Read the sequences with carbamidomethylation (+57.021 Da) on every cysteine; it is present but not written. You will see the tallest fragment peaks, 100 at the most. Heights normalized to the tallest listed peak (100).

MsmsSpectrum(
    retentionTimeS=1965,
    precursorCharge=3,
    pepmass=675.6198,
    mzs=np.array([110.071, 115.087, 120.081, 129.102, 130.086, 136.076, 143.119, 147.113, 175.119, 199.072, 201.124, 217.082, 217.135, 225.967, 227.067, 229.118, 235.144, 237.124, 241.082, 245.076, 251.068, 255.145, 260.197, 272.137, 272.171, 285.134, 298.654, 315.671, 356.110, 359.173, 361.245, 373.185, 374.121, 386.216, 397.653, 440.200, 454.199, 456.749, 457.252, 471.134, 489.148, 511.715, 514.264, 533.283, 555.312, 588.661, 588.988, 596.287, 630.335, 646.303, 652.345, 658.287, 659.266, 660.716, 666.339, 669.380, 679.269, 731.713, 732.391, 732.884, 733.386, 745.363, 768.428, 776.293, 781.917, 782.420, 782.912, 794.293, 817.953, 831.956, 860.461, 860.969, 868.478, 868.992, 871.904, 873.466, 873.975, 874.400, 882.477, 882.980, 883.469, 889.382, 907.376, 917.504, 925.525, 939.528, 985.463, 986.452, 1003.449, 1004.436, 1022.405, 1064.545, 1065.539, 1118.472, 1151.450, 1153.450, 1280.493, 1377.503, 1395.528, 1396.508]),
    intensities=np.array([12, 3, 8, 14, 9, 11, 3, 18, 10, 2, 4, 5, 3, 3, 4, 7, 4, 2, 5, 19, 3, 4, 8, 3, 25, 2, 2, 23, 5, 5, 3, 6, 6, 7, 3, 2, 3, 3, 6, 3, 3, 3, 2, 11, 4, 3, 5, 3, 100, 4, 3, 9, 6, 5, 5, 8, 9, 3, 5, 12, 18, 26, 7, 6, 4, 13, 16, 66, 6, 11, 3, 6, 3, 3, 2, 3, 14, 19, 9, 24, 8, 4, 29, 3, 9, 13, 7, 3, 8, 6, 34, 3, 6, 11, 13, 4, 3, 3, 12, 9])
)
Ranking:
  ERDYDDIDEEDPFNPR [0.99]
PTMs: none | Elemental formula: C85H121N23O35 | Matched intensity: 56% | Bond coverage: 11 of 15 | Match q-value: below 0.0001 | Precursor neutral mass: 2023.838 Da | Residues whose order the peaks leave open: E1-D5
Fragment matches:
120.081  Imm-F
136.076  Imm-Y
175.119  y1
201.124  internal DI-CO
217.082  internal DE-CO
227.067  internal DE-H2O
229.118  internal DI
245.076  internal DE
255.145  y2-NH3
272.137  internal RD
272.171  y2
315.671  y5^2
356.110  internal DEE-H2O
359.173  internal PFN
373.185  y6^2
374.121  internal DEE
386.216  y3
397.653  b6^2
454.199  b7^2
489.148  internal DEED
533.283  y4
630.335  y5
679.269  b5
745.363  y6
776.293  b6-H2O
794.293  b6
874.400  y7
907.376  b7
1003.449  y8
1022.405  b8
1118.472  y9
1151.450  b9
1280.493  b10
1377.503  b11-H2O
1395.528  b11

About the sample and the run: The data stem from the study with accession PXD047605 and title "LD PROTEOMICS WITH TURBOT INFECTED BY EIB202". Biological source: Scophthalmus maximus. Turbot were injected intraperitoneally with PBS, live Edwardsiella piscicida EIB202, or inactivated EIB202 to test how immune stimulation changes the liver lipid droplet proteome. Liver lipid droplets were isolated 48 hours after injection and analysed by label-free quantitative proteomics. Sample conditions: material: liver lipid droplets; time: 48 hours post-injection; treatment: PBS injection (control). Digested with trypsin. Instrument = Q Exactive HF; fragmentation = HCD.